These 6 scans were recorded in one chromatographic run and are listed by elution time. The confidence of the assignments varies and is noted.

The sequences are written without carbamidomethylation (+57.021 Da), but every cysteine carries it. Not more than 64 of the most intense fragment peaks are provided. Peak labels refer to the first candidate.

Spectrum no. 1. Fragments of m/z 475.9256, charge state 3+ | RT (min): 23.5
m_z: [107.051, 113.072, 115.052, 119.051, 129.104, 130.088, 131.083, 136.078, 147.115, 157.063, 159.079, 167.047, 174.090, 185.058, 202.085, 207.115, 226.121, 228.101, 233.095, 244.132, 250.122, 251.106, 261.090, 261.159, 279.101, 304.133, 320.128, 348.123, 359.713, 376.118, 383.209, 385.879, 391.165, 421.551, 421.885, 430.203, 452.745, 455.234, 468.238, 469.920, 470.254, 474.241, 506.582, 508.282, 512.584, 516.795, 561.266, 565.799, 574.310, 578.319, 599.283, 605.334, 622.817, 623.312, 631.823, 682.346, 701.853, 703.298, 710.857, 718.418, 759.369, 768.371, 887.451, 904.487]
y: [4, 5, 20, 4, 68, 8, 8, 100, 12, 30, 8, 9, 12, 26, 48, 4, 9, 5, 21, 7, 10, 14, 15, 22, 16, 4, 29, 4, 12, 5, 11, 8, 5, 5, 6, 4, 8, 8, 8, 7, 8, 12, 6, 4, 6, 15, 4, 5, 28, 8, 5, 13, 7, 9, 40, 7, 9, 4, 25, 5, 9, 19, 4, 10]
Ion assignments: no ion series assigned
Possible peptides: no reliable match

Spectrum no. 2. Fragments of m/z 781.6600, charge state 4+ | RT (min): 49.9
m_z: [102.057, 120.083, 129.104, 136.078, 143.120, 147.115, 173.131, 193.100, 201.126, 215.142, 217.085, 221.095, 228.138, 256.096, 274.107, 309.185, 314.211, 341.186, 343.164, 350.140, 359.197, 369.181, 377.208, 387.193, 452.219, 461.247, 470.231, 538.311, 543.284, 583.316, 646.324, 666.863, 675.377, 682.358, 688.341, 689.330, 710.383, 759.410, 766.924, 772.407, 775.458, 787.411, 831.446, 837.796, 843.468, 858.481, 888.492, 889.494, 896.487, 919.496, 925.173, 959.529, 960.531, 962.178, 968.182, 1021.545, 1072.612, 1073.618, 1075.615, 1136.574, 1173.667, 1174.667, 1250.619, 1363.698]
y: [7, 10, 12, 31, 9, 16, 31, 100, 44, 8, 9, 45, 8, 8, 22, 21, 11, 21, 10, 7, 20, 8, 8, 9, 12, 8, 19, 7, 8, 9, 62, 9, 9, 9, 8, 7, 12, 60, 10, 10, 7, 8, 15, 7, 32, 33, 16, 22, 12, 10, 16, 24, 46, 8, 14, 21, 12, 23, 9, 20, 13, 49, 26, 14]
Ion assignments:
ion	m/z
y1 +K	147.115
y10	1075.615
y10++	538.311
y13++ +GAE	666.863
y14++ +S	710.383
y15++ +I	766.924
y16++ +E	831.446
y24+++	843.468
y27+++ +SGT	925.173
y28+++ +E	968.182
b2 +GY	221.095
b3 +E	350.140
y1-H2O	129.104
y4-NH3++	201.126
a2	193.100
internal ESG-H2O	256.096
internal ESG	274.107
internal SGTP	343.164
internal EISG	387.193
imm E	102.057
imm Y	136.078
Possible peptides:
1. GYESGTPVLDKNTVEISGAESEVDKVATVK via the M+1 peak: 85%
2. GYESGTPVLDKN[Deamidated]TVEISGAESEVDKVATVK: 5%
A deamidated peptide is hard to tell from a heavier isotope of the unmodified one.
Modified residues: none | Protein's organism: Carnobacterium maltaromaticum

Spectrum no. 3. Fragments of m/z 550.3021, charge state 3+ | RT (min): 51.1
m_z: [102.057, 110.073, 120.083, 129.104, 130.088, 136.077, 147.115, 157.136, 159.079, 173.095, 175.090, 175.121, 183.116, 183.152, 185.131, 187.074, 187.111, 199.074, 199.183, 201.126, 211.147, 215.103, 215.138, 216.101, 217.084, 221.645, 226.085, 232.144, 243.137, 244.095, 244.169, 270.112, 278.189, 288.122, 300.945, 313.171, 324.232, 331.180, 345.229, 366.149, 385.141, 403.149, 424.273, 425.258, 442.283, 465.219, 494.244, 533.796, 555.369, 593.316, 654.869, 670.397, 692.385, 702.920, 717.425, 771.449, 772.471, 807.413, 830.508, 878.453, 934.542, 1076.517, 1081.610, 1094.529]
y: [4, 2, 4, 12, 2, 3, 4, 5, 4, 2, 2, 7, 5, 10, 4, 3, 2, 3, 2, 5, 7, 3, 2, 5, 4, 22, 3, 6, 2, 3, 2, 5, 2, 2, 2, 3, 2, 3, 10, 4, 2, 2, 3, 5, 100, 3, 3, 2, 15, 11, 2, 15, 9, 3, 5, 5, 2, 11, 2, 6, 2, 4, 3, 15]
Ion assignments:
ion	m/z
y1 +R	175.121
y2 +G	232.144
y3 +L	345.229
y4 +P	442.283
y4++	221.645
y5 +I	555.369
y5++	278.189
y6 +D	670.397
y7 +T	771.449
b2 +KW[Oxidation]	331.180
b3 +Y	494.244
b4 +V	593.316
b5 +V	692.385
b6 +D	807.413
b7 +A	878.453
b9 +TD	1094.529
y4-H2O	424.273
y4-NH3	425.258
b2-H2O	313.171
b9-H2O	1076.517
internal DA-CO	159.079
internal AT	173.095
internal IP-CO	183.152
internal DA	187.074
internal VD-CO	187.111
internal TD-H2O	199.074
internal IP	211.147
internal VD	215.103
internal TD	217.084
internal DAT-H2O	270.112
internal DAT	288.122
internal IPL	324.232
internal W[Oxidation]Y	366.149
internal DATD	403.149
internal W[Oxidation]YV	465.219
imm Y	136.077
Possible peptides:
1. KW[Oxidation]YVVDATDIPLGR: 75%

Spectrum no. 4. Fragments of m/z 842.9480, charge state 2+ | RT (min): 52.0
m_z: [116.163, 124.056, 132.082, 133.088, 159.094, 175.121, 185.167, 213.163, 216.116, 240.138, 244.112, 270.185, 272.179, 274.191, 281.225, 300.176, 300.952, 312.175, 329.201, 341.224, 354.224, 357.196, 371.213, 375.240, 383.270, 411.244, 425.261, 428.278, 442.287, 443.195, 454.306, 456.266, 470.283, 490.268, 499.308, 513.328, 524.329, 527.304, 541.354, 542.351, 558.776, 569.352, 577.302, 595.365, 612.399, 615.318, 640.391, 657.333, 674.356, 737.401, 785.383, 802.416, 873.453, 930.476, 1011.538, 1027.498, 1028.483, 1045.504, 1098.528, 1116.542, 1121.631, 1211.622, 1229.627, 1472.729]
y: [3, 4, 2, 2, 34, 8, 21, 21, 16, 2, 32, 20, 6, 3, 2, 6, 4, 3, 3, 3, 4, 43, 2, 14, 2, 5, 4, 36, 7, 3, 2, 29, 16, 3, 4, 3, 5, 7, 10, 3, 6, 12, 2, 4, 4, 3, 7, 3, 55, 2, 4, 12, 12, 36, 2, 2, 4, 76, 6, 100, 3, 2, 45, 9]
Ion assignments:
ion	m/z
y1 +R	175.121
y2 +V	274.191
y3 +T	375.240
y4 +D	490.268
y5 +S	577.302
y6 +P	674.356
y7 +Q	802.416
y8 +A	873.453
y9 +G	930.476
y10 +N[Deamidated]	1045.504
y11 +A	1116.542
y11++	558.776
y12 +L	1229.627
y12++	615.318
y14 +GW	1472.729
b2 +VL	213.163
b3 +G	270.185
b4 +W	456.266
b5 +L	569.352
b6 +A	640.391
b10	1011.538
y6-NH3	657.333
y7-NH3	785.383
y10-H2O	1027.498
y10-NH3	1028.483
y11-H2O	1098.528
y12-H2O	1211.622
b7-H2O	737.401
a2	185.167
a5	541.354
a6	612.399
internal GW-CO	216.116
internal GW	244.112
internal WL-CO	272.179
internal WL	300.176
internal LGW	357.196
internal WLA	371.213
internal LGWL	470.283
imm W	159.094
Possible peptides:
1. VLGWLAN[Deamidated]GAQPSDTVR: 99%
Modified residues: deamidation on N7 | Mass error: +13.9 ppm | Protein's organism: Carnobacterium maltaromaticum

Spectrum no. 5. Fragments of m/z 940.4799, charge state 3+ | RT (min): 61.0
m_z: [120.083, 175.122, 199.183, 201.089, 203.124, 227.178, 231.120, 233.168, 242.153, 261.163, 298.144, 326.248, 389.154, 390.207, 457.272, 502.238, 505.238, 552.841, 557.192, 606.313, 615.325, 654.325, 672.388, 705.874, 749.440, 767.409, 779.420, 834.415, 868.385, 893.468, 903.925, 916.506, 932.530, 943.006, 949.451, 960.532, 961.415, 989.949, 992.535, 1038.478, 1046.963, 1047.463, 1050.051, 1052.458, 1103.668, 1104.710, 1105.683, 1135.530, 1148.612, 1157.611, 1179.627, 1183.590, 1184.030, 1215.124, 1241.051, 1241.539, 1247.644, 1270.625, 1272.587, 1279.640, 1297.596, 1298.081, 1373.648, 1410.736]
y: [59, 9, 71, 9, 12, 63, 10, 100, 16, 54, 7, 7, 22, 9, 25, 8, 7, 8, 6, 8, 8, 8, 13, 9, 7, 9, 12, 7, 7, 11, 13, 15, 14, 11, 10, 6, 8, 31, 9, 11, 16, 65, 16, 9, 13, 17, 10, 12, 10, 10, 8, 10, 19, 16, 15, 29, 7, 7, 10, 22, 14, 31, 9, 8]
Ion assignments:
ion	m/z
y6	654.325
y7 +L	767.409
y13	1410.736
y13++	705.874
y14++ +F	779.420
y16++ +LD	893.468
y17++ +V	943.006
y18++ +V	992.535
y19++ +D	1050.051
y21++ +SQ	1157.611
y22++ +D	1215.124
y23++ +Q[Deamidated]	1279.640
b2 +FL	261.163
b3 +Q[Deamidated]	390.207
b4 +D	505.238
y11-H2O	1148.612
y23-CH4SO++	1247.644
y23-H2O++	1270.625
a2	233.168
imm F	120.083
Possible peptides:
1. FLQ[Deamidated]DSQDVVLDFPFKDGVLTASM[Oxidation]TK via the M+1 peak: 90%
Modified residues: deamidation on Q3 and oxidation on M23 | Protein's organism: Carnobacterium maltaromaticum

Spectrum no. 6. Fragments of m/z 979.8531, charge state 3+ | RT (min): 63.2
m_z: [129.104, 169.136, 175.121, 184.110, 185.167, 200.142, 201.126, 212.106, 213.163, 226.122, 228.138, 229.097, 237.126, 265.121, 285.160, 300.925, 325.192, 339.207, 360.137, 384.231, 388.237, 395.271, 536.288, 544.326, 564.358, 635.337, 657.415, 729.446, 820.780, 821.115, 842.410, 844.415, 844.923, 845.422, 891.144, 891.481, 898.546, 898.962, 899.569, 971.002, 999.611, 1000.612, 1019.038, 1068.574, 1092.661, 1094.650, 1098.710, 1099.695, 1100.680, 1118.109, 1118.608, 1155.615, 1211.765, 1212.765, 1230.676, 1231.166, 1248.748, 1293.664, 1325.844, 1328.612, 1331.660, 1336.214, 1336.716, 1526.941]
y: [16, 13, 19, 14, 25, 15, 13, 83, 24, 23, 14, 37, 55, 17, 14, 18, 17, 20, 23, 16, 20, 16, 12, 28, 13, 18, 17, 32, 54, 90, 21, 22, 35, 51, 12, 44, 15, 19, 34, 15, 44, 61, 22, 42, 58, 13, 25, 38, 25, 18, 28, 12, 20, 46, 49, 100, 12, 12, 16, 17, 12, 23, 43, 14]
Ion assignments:
ion	m/z
y1 +R	175.121
y4 +YLL	564.358
y17++	1019.038
y18++ +V	1068.574
y19++ +V	1118.109
y21++ +PQ	1230.676
y23++ +PN	1336.214
y23+++	891.144
b2 +TY	265.121
a2	237.126
y23+++ iso1	891.481
y19++ iso1	1118.608
y23++ iso1	1336.716
Possible peptides:
1. TYPNPQVVQLISSQIDADRMDYLLR via the M+2 peak: 85%
Modified residues: none

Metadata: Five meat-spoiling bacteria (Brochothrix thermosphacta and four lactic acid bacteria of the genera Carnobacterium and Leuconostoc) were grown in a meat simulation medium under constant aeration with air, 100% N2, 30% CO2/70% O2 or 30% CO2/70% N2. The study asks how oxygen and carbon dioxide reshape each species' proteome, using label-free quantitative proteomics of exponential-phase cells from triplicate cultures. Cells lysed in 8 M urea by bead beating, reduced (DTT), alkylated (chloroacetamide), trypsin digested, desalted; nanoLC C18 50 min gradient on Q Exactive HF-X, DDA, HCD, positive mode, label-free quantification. The digestion used trypsin. The measurements used Q Exactive HF-X as the mass spectrometer and HCD for fragmentation.